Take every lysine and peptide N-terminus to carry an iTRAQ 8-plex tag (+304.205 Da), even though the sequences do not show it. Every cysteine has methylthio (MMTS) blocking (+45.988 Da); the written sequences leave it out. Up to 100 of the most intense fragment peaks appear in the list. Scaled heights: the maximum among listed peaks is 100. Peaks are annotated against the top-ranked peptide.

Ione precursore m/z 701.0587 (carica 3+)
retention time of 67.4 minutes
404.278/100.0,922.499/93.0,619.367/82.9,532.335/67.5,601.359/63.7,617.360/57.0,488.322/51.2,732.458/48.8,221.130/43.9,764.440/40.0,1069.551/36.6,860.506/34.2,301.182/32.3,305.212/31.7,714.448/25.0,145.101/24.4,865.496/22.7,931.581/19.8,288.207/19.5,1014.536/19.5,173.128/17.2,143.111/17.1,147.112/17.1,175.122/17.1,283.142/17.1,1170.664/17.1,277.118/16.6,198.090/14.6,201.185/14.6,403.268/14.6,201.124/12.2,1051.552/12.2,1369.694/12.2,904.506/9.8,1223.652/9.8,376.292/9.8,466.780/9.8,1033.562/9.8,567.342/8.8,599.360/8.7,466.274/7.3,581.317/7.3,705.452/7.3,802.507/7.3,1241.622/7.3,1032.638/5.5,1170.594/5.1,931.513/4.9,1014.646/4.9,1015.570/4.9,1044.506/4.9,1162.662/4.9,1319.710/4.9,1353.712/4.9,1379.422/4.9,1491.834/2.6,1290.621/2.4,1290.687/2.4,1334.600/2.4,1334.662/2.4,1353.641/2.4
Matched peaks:
mz,ion
173.128,int SL-CO
175.122,y1+
201.124,int SL
277.118,int FE
288.207,y2+
305.212,tag ion
376.292,a1+
404.278,b1+
488.322,y4+
532.335,b2+
599.360,y5-H2O+
601.359,b3-H2O+
617.360,y5+
619.367,b3+
714.448,b4-H2O+
732.458,b4+
764.440,y6+
860.506,b5+
904.506,y8-H2O+
922.499,y8+
1015.570,b7-NH3+
1051.552,y9-H2O+
1069.551,y9+
1162.662,b8-NH3+
1170.594,y10+
1223.652,y11-H2O+
1241.622,y11+
1319.710,b10-H2O+
1369.694,y12+
Ranking:
- VQSLQATFGTFESILR (confidence 0.99)
Mods: only the fixed ones; Chemical formula: C88[13C]7H153N24[15N]O28; Calculated monoisotopic mass: 2100.1522 Da; Share of listed intensity explained: 71%; Backbone bonds with an ion: 13 of 15; Protein: Cytoskeleton-associated protein 4 (CKAP4, Q07065); Location: 162-177; Taxon: Homo sapiens; Observed mass: 2100.154 Da; Order not shown by the fragments: G9-T10, S13-I14

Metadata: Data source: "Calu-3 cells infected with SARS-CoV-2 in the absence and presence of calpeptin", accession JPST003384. The sample was taken from Homo sapiens. Recorded for this sample: strain: Calu-3; material: cells. The digesting enzyme was trypsin. The instrument used was TripleTOF 5600.